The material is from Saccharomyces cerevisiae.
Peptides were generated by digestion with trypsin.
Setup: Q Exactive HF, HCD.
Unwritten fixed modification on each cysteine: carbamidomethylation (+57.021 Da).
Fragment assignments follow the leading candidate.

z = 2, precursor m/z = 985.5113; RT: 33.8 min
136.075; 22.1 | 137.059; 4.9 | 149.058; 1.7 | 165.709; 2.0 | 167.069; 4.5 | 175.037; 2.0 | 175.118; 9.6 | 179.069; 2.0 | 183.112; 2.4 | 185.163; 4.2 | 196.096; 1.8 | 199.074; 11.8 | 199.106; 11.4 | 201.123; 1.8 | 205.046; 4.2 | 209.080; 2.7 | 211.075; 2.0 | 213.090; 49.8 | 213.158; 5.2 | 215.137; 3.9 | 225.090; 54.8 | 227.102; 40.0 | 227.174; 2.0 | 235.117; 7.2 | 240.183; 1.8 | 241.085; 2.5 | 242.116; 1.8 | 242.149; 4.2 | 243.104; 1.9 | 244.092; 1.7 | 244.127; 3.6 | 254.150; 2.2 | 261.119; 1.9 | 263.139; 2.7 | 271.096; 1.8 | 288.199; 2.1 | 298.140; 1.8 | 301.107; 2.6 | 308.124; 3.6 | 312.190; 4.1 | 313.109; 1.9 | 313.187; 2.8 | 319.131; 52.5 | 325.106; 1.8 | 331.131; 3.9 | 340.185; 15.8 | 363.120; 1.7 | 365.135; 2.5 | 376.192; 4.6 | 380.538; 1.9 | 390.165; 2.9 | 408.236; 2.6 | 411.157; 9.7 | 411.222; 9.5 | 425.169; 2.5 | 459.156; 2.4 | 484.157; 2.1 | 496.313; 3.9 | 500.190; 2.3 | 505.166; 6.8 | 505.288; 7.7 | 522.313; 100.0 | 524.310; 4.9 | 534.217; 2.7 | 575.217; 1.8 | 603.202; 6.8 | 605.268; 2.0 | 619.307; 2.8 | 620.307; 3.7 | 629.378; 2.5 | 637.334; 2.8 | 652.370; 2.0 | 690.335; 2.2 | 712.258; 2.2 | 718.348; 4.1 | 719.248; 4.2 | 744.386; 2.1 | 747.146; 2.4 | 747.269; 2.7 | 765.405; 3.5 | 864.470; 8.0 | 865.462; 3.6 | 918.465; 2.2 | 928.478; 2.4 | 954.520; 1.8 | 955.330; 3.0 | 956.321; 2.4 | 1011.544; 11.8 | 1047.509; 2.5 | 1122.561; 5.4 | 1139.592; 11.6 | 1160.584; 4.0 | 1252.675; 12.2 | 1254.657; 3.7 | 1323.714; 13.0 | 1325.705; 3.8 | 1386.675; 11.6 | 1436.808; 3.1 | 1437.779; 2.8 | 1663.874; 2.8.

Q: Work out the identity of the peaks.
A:
y4	522.313
imm. Y	136.075
int(PEI)	340.185
y11	1323.714
y10	1252.675
y8	1011.544
y9	1139.592
y1	175.118
int(PEIA)	411.222
y7	864.470
y4-NH3	505.288
y9-NH3	1122.561
int(PEIAL)	524.310
b7	718.348
y5-NH3	620.307
b3	308.124
y6	765.405
y12	1436.808
int(YPE)	390.165
y5	637.334
int(ALQ)	313.187
b5	534.217
y3-NH3	408.236
y2	288.199

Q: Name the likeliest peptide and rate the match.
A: SGYPEIALQFVQDPHIR
Estimated probability: 99%
Could also be: -

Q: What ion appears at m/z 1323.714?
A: At m/z 1323.714: y11, corresponding to the last 11 residues (ALQFVQDPHIR), charge 1+.

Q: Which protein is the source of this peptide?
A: Coatomer subunit alpha (COP1, P53622), residues 636 to 652.

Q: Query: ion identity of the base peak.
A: The peak at m/z 522.313 is the ion y4, which here means the last 4 residues (PHIR), charge 1+.

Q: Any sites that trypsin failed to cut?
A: No missed sites.